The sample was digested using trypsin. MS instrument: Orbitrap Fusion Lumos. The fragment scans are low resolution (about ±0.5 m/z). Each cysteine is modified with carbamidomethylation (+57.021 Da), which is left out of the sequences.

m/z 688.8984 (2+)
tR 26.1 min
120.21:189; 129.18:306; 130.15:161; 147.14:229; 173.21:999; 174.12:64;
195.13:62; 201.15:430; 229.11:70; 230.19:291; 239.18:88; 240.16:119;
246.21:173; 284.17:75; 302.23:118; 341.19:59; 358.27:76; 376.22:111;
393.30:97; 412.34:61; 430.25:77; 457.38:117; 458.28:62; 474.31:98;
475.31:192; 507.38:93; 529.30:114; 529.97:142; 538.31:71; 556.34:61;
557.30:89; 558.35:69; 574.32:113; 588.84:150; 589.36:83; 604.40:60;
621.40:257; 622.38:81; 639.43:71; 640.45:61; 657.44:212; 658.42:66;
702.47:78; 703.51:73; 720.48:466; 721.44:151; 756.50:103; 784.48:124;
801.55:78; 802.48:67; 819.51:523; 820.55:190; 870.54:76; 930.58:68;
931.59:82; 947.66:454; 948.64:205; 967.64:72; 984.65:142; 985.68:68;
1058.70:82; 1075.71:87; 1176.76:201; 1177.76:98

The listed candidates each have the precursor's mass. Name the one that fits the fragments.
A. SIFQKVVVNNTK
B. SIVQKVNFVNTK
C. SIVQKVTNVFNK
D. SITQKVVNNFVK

D
A count of matched b and y ions gives 7 for A, 7 for B, 11 for C and 21 for D.

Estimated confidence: near certain
Peak identities:
120.21,immonium F
129.18,y1-H2O
147.14,y1
173.21,a2
201.15,b2
246.21,y2
284.17,b3-H2O
302.23,b3
376.22,y3-NH3
393.30,y3
412.34,b4-H2O
430.25,b4
474.31,y8++
507.38,y4
538.31,y9++
558.35,b5
588.84,y10++
604.40,y5-NH3
621.40,y5
622.38,y5 13C
639.43,b6-H2O
657.44,b6
658.42,b6 13C
702.47,y6-H2O
720.48,y6
721.44,y6 13C
756.50,b7
801.55,y7-H2O
819.51,y7
820.55,y7 13C
870.54,b8
930.58,y8-NH3
947.66,y8
948.64,y8 13C
967.64,b9-NH3
984.65,b9
985.68,b9 13C
1058.70,y9-NH3
1075.71,y9
1176.76,y10
1177.76,y10 13C